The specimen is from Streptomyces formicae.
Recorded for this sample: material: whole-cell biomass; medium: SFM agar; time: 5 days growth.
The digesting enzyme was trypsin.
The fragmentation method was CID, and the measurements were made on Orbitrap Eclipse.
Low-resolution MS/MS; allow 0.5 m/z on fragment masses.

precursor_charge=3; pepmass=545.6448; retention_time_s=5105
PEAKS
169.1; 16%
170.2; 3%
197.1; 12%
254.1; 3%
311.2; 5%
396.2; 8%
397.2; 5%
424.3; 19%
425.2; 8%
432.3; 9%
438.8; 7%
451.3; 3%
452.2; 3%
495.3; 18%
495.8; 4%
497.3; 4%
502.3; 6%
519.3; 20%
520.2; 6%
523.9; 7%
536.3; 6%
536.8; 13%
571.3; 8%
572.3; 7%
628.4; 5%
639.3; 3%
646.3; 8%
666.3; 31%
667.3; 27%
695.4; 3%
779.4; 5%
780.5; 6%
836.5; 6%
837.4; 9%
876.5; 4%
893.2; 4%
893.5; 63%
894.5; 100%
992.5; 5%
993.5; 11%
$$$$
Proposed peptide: [+304.2071]-ASWGLGLGTELAR - tentative
Neutral mass: 1633.913 Da
Fragment annotation: 438.8 = b6++; 495.3 = b7++; 523.9 = b8++; 571.3 = y5-H2O; 628.4 = y6-H2O; 646.3 = y6; 695.4 = b11++; 876.5 = b6